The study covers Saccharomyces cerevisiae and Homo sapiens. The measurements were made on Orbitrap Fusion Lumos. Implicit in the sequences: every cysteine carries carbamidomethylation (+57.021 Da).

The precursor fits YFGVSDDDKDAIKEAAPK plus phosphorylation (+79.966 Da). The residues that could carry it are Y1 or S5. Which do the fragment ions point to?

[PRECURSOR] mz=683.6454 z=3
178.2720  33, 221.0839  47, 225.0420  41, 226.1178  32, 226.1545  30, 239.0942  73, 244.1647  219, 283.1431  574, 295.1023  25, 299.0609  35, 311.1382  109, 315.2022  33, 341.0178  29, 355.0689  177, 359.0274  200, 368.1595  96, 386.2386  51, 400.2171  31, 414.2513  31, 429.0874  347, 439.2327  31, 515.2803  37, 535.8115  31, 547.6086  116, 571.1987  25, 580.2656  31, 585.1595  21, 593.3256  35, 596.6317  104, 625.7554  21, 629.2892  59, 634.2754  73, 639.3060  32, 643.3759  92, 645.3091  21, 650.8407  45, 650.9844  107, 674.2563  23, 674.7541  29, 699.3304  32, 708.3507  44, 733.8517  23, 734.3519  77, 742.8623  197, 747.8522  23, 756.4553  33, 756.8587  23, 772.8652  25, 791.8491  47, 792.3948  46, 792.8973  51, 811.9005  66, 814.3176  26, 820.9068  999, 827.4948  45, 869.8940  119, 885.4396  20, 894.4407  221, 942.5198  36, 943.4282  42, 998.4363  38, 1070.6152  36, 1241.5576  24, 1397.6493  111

It is on S5, making the peptide YFGVS[Phospho]DDDKDAIKEAAPK. Evidence: b2 at 311.1382, b3 at 368.1595 and y16++ at 869.8940. Fits S5. Does not fit Y1.

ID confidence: near certain, 99%
Peak assignments: 820.9068: y16-H3PO4++, 283.1431: a2, 894.4407: y17-H3PO4++, 244.1647: y2, 742.8623: y14-H3PO4++, 869.8940: y16++, 311.1382: b2, 650.9844: prec-H3PO4+++, 368.1595: b3, 643.3759: y6, 629.2892: y17+++, 792.8973: y15-H3PO4++ iso1, 386.2386: y4, 791.8491: y14++, 792.3948: y15-H3PO4++, 650.8407: y12++, 827.4948: y8, 708.3507: y13++, 943.4282: y17++, 515.2803: y5, 1070.6152: y10, 942.5198: y9, 593.3256: y11++, 315.2022: y3, 756.4553: y7, 400.2171: int. KEAA, 535.8115: y10++, 580.2656: y16+++, 414.2513: y8++, 226.1545: y2-H2O